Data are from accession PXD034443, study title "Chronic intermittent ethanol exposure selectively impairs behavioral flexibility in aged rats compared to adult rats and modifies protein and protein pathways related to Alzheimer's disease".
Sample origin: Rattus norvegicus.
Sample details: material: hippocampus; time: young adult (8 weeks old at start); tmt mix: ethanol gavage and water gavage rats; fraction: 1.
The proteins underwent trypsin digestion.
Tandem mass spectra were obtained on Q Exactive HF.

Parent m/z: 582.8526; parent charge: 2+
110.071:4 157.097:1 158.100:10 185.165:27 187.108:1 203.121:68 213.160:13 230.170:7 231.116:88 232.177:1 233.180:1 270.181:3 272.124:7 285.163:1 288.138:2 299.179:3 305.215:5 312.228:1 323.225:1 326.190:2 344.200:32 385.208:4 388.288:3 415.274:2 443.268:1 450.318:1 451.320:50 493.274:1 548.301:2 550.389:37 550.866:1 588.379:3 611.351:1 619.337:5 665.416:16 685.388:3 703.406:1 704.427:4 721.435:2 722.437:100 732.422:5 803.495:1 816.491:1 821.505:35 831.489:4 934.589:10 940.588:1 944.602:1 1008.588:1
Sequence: MVLVGDVK(+304.21)
How sure: 99%
Elemental formula: C46[13C]7H94N10[15N]2O14S
Explained intensity: 88%
Cleavages seen: 6 of 7
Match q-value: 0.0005
Order taken from the database: M1-V2
Peak labels: {"451.320": "y(1)", "550.389": "y(2)", "665.416": "y(3)", "722.437": "y(4)", "821.505": "y(5)", "934.589": "y(6)", "231.116": "b(2)", "344.200": "b(3)", "443.268": "b(4)", "704.427": "y(4)-H2O", "803.495": "y(5)-H2O", "326.190": "b(3)-H2O", "203.121": "a(2)", "415.274": "a(4)", "157.097": "int(VG)", "185.165": "int(VL-CO)", "213.160": "int(VL)", "270.181": "int(LVG)", "272.124": "int(VGD)", "312.228": "int(VLV)", "385.208": "int(LVGD)", "305.215": "whole tag"}